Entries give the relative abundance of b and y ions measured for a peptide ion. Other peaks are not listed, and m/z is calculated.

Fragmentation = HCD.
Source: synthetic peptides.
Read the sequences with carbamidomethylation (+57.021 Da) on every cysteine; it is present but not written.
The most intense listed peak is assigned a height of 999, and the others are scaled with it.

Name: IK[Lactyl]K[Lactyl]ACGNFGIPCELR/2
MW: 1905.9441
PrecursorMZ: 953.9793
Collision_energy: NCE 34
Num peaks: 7
175.119 840 y1
288.203 614 y2
314.207 999 b2
514.324 511 b3
844.435 229 y7
1120.546 146 b9
1162.567 140 y10

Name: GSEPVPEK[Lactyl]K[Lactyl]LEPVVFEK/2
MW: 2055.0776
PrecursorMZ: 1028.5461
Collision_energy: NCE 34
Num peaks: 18
145.061 64 b2
147.113 227 y1
274.103 93 b3
276.155 187 y2
371.156 276 b4
423.224 633 y3
470.225 149 b5
522.292 330 y4
680.890 115 y10^2+
718.413 999 y6
793.937 548 y12^2+
847.456 266 y7
960.540 377 y8
1160.656 297 y9
1338.679 35 b11
1360.772 203 y10
1489.815 80 y11
1586.868 662 y12

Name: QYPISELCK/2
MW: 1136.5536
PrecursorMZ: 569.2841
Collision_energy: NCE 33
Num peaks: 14
147.113 190 y1
292.129 87 b2
307.143 274 y2
389.182 15 b3
420.228 201 y3
423.723 262 y7^2+
505.255 20 y8^2+
549.270 79 y4
636.302 604 y5
718.341 36 b6
749.386 214 y6
846.439 999 y7
991.455 24 b8
1009.502 20 y8

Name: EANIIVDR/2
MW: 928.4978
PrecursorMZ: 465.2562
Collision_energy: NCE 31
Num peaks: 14
175.119 430 y1
201.087 100 b2
251.653 2 y4^2+
290.146 134 y2
308.195 6 y5^2+
315.130 142 b3
389.214 588 y3
428.214 43 b4
502.298 999 y4
541.298 2 b5
615.382 205 y5
729.425 225 y6
755.393 24 b7
800.462 28 y7

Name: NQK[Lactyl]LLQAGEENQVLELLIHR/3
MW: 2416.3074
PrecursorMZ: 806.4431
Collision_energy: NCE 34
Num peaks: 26
175.119 363 y1
243.109 281 b2
312.178 360 y2
399.229 29 b6^2+
425.262 386 y3
443.225 695 b3
538.346 272 y4
556.309 308 b4
651.430 323 y5
669.393 107 b5
775.420 51 y13^2+
780.473 448 y6
797.452 38 b6
810.939 93 y14^2+
868.489 90 b7
874.968 31 y15^2+
893.557 999 y7
931.510 45 y16^2+
992.625 447 y8
1054.553 31 b9
1120.684 191 y9
1234.727 190 y10
1363.769 142 y11
1492.812 54 y12
1549.833 140 y13
1620.870 169 y14

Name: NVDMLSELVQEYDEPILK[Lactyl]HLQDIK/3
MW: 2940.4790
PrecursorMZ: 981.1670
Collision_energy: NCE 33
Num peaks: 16
147.113 197 y1
214.119 732 b2
260.197 307 y2
329.146 999 b3
375.224 103 y3
460.186 226 b4
503.282 91 y4
616.366 145 y5
753.425 482 y6
953.541 262 y7
1020.536 115 y16^2+
1066.625 207 y8
1276.762 466 y10
1405.805 121 y11
1520.832 234 y12
1683.895 137 y13

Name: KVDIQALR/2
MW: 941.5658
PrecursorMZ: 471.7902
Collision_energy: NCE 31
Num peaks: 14
175.119 204 y1
228.171 84 b2
288.203 34 y2
292.674 3 b5^2+
343.198 234 b3
358.208 5 y6^2+
359.240 60 y3
456.282 31 b4
487.299 144 y4
584.340 7 b5
600.383 275 y5
715.410 999 y6
768.461 21 b7
814.478 544 y7

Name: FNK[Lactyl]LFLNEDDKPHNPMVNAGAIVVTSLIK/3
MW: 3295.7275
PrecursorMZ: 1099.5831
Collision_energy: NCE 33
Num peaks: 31
147.113 73 y1
260.197 111 y2
262.119 104 b2
373.281 30 y3
460.313 90 y4
462.235 999 b3
561.361 143 y5
575.319 141 b4
660.429 80 y6
722.387 53 b5
759.497 89 y7
872.582 34 y8
892.934 25 b14^2+
931.022 23 y18^2+
995.069 39 y19^2+
1000.640 111 y10
1052.583 28 y20^2+
1071.677 56 y11
1177.565 25 b20^2+
1185.720 145 y12
1213.084 65 b21^2+
1231.639 86 y23^2+
1269.626 30 b22^2+
1284.789 49 y13
1288.181 50 y24^2+
1361.715 98 y25^2+
1418.257 50 y26^2+
1462.734 24 b26^2+
1512.882 261 y15
1784.860 28 b14
1861.036 63 y18

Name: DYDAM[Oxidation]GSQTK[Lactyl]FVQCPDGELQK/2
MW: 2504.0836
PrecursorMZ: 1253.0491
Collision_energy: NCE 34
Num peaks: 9
275.171 124 y2
279.098 178 b2
388.255 275 y3
394.124 453 b3
465.162 306 b4
574.320 533 y5
612.197 70 b5
669.218 91 b6
786.399 999 y7

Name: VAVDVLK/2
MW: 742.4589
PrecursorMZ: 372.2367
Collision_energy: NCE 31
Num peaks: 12
147.113 171 y1
171.113 507 b2
260.197 282 y2
270.181 23 b3
322.703 4 y6^2+
359.265 183 y3
385.208 199 b4
474.292 239 y4
484.277 8 b5
573.361 873 y5
597.361 3 b6
644.398 999 y6

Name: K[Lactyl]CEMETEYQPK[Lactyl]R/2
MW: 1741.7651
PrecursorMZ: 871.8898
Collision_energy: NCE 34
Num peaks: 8
175.119 999 y1
472.288 496 y3
600.346 192 y4
892.452 153 y6
993.500 240 y7
1122.543 211 y8
1253.583 407 y9
1382.626 303 y10